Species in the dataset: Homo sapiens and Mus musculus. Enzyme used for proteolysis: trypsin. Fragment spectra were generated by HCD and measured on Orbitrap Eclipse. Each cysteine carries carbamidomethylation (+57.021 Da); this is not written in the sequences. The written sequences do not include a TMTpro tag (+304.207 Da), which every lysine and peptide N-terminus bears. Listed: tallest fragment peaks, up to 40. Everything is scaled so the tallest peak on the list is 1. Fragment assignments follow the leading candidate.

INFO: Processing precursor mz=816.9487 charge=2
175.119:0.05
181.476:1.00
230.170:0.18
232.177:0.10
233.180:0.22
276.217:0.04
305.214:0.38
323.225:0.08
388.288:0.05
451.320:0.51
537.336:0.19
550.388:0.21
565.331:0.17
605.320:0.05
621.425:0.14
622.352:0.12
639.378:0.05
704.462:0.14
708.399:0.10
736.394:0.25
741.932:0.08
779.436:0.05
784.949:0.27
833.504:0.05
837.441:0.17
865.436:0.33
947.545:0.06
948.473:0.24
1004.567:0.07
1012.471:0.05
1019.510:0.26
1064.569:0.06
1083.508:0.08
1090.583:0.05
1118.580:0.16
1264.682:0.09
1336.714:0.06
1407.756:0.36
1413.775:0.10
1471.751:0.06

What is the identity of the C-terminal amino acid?
Lysine [K].

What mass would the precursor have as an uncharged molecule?
1631.883 Da, which is the difference m/z − 1.00728 multiplied by 2.

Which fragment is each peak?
{"whole tag": 305.214, "y1": 451.320, "a2": 537.336, "y2": 550.388, "b2": 565.331, "y3": 621.425, "b3": 622.352, "y4-CH4SO": 704.462, "a4": 708.399, "b4": 736.394, "parent-CH4SO++": 784.949, "y5-CH4SO": 833.504, "a5": 837.441, "b5": 865.436, "y6-CH4SO": 947.545, "b6-CH4SO": 948.473, "y7-CH4SO": 1004.567, "b6": 1012.471, "b7-CH4SO": 1019.510, "b7": 1083.508, "b8-CH4SO": 1118.580}

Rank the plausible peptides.
  PYGNEM(ox)AVK [almost certain]

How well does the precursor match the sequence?
The calculated m/z is 816.9492, so the error is -0.6 ppm.

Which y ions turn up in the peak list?
y1, y2 and y3.